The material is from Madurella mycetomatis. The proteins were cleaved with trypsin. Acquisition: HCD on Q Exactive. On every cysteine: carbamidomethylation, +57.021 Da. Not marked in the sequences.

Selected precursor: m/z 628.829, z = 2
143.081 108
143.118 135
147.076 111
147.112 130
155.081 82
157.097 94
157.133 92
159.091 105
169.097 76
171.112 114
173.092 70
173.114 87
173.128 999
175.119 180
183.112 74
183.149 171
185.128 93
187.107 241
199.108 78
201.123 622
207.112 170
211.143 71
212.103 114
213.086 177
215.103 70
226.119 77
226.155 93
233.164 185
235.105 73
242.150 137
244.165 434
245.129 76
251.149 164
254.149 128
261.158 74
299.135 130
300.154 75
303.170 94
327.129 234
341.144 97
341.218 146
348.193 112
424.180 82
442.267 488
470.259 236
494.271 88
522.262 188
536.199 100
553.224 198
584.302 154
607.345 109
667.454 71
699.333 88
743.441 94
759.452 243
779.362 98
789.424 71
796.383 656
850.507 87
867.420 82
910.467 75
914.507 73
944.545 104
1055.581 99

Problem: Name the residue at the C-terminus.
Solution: K = lysine.

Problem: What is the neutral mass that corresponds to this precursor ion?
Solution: With 1.00728 as the proton mass, (m/z − 1.00728) × 2 = 1255.643 Da.

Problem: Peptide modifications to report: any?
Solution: No modifications to list.

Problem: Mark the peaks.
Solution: y(1) (147.112), a(2) (173.128), b(2)-H2O (183.112), b(2) (201.123), y(2)-H2O (226.155), y(2) (244.165), int(PDN) (327.129), int(NPE) (341.144), b(3) (348.193), int(PDNP) (424.180), y(4) (470.259), int(PDNPE) (553.224), y(5) (584.302), y(6) (699.333), y(7)-NH3 (779.362), y(7) (796.383), b(8)-NH3 (867.420)

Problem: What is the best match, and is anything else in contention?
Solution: SIFLPDNPEPK
How sure: secure, 99%

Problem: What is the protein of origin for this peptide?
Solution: ADP-ribosylation factor-like protein 3 (MMYC01_203120, A0A175W7L5), residues 39 to 49.